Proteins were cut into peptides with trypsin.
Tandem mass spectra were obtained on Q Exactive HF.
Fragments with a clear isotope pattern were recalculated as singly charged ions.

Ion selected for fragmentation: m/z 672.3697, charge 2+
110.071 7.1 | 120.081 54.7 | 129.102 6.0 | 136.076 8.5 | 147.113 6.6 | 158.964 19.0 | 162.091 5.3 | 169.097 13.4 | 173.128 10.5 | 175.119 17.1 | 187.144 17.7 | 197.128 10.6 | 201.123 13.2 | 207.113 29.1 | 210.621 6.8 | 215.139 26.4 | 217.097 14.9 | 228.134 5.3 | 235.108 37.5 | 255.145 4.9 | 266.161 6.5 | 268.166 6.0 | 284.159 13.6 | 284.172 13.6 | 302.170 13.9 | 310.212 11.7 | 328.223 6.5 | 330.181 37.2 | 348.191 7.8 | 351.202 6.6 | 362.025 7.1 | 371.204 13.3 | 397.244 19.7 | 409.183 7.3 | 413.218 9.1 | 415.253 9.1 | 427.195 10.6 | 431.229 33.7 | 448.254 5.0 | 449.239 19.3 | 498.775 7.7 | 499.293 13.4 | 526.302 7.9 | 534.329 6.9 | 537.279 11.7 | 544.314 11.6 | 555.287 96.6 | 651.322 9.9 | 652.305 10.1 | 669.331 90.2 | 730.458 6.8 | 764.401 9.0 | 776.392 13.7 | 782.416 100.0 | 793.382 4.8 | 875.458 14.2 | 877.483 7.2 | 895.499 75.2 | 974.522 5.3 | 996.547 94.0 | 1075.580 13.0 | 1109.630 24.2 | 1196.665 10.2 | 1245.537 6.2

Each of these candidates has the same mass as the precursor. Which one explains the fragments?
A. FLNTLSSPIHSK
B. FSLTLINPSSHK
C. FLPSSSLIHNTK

B; FSLTLINPSSHK.

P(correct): 99%
Interpreted peaks: 147.113 [y(1) +K] | 284.172 [y(2) +H] | 371.204 [y(3) +S] | 555.287 [y(5) +PS] | 669.331 [y(6) +N] | 782.416 [y(7) +I] | 895.499 [y(8) +L] | 448.254 [y(8)++] | 996.547 [y(9) +T] | 498.775 [y(9)++] | 1109.630 [y(10) +L] | 1196.665 [y(11) +S] | 235.108 [b(2) +FS] | 348.191 [b(3) +L] | 449.239 [b(4) +T] | 129.102 [y(1)-H2O] | 266.161 [y(2)-H2O] | 537.279 [y(5)-H2O] | 651.322 [y(6)-H2O] | 652.305 [y(6)-NH3] | 764.401 [y(7)-H2O] | 877.483 [y(8)-H2O] | 217.097 [b(2)-H2O] | 330.181 [b(3)-H2O] | 431.229 [b(4)-H2O] | 544.314 [b(5)-H2O] | 207.113 [a(2)] | 173.128 [int SL-CO] | 187.144 [int LT-CO] | 197.128 [int LT-H2O] | 201.123 [int SL] | 215.139 [int LT] | 228.134 [int IN] | 284.159 [int SLT-H2O] | 302.170 [int SLT] | 310.212 [int LTL-H2O] | 328.223 [int LTL] | 409.183 [int PSSH] | 415.253 [int SLTL] | 110.071 [immonium H] | 120.081 [immonium F]